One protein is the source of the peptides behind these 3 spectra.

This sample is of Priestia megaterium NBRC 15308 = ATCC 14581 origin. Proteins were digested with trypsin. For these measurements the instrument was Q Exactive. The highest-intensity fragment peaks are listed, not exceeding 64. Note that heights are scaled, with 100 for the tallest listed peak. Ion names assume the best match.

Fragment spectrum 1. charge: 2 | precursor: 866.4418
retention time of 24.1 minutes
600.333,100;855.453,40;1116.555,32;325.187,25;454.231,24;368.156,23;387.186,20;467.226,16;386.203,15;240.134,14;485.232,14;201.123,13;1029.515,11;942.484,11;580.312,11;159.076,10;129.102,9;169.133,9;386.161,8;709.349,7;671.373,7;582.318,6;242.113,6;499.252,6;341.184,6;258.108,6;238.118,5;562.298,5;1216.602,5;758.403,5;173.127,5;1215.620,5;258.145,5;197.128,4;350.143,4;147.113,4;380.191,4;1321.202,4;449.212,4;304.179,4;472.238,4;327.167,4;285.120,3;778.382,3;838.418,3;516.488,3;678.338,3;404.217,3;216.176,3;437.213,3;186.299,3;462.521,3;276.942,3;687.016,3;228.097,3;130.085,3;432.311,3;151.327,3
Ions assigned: y1 = 147.113, y3 = 404.217, y5 = 600.333, y6 = 671.373, y7 = 758.403, y8 = 855.453, y9 = 942.484, y10 = 1029.515, y11 = 1116.555, y12 = 1215.620, b2 = 201.123, b3 = 258.145, y1-H2O = 129.102, y1-NH3 = 130.085, y3-H2O = 386.203, y3-NH3 = 387.186, y5-H2O = 582.318, y8-NH3 = 838.418, y14-H2O 2+ = 678.338, b3-H2O = 240.134, b4-H2O = 341.184, b6-H2O = 499.252, a2 = 173.127, internal GT = 159.076, internal PV-CO = 169.133, internal PV = 197.128, internal QE = 258.108, internal PVQ = 325.187, internal PVQE = 454.231, internal PSAPVQ = 580.312
Plausible peptides:
#1 ISGTGTVSSSPSAPVQEK | near certain

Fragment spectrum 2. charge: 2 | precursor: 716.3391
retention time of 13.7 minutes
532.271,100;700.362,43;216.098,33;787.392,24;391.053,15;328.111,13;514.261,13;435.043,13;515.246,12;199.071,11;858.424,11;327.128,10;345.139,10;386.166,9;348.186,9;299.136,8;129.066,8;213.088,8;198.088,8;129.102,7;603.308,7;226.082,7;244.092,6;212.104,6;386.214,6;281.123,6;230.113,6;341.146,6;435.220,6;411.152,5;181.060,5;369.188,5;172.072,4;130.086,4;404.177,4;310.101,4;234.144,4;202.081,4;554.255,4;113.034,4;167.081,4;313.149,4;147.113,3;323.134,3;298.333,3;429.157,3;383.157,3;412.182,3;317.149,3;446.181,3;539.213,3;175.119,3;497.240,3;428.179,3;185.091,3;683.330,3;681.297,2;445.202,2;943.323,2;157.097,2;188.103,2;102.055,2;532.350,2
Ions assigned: y1 = 147.113, y2 = 234.144, y3 = 348.186, y4 = 435.220, y5 = 532.271, y6 = 603.308, y7 = 700.362, y8 = 787.392, y9 = 858.424, b2 = 216.098, b3 = 345.139, b4 = 446.181, y1-H2O = 129.102, y1-NH3 = 130.086, y5-H2O = 514.261, y5-NH3 = 515.246, y7-NH3 = 683.330, b2-H2O = 198.088, b2-NH3 = 199.071, b3-H2O = 327.128, b3-NH3 = 328.111, b4-H2O = 428.179, b4-NH3 = 429.157, a2 = 188.103, a3 = 317.149, internal SP-CO = 157.097, internal SP-H2O = 167.081, internal SP = 185.091, internal SN = 202.081, internal TQ-H2O = 212.104, internal NE-H2O = 226.082, internal TQ = 230.113, internal NE = 244.092, internal PSN-H2O = 281.123, internal PSN = 299.136, internal PSNS = 386.166, internal PAPSNS = 554.255, Imm-E = 102.055
Plausible peptides:
#1 TNETQASPAPSNSK | near certain

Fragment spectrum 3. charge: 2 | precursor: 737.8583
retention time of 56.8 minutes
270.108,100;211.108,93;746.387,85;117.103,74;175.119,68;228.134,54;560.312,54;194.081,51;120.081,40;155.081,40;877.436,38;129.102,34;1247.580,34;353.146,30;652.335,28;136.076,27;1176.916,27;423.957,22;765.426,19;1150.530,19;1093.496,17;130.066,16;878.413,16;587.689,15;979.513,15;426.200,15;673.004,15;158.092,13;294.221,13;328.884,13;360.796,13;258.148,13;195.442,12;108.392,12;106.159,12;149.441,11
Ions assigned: y1 = 175.119, y5 = 560.312, y6 = 746.387, y7 = 877.436, y9 = 1093.496, y10 = 1150.530, y11 = 1247.580, b2 = 228.134, y1-NH3 = 158.092, b2-NH3 = 211.108, internal PG = 155.081, internal PGD = 270.108
Plausible peptides:
#1 VQPGDTMWSVAQR | near certain

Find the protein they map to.
Cell wall-binding protein yocH (yocH, A0A0B6ATD9).

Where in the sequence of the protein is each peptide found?
ISGTGTVSSSPSAPVQEK (133-150), TNETQASPAPSNSK (151-164), VQPGDTMWSVAQR (168-180).

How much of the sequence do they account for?
Together they cover 45 out of 342 residues (13%).